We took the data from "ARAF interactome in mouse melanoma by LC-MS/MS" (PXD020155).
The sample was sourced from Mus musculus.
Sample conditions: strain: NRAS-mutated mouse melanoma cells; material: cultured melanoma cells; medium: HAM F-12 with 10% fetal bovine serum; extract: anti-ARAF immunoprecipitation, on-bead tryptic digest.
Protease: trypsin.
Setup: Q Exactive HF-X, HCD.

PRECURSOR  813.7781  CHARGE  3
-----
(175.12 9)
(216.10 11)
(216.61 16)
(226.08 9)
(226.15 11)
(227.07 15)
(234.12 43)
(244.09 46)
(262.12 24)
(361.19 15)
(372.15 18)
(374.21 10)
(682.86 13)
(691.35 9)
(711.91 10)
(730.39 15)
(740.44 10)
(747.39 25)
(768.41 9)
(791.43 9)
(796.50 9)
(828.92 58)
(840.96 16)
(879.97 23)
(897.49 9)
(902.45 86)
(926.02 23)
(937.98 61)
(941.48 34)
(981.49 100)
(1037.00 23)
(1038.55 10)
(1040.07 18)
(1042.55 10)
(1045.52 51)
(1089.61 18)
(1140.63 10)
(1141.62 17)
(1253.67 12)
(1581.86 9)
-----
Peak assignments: y14 = 1581.86; y14^2 = 791.43; y15^2 = 840.96; y16^2 = 897.49; y17^2 = 926.02; y19^2 = 1040.07; y20^2 = 1089.61; b2 = 262.12; b3 = 361.19; b11-H2O = 1141.62; a2 = 234.12
Interpretation: NFVDIGIVTSIEINHKQVDVAK
Posterior probability: 0.90
Mass error: -1.8 ppm
Share of listed intensity explained: 22%
Backbone bonds with an ion: 6 of 21
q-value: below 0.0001
Source protein: Eukaryotic translation initiation factor 5B (Eif5b, Q05D44)
Species: Mus musculus
Neutral mass: 2438.312 Da
Residues the ladder does not order: N1-F2, D4-I5, T9-K22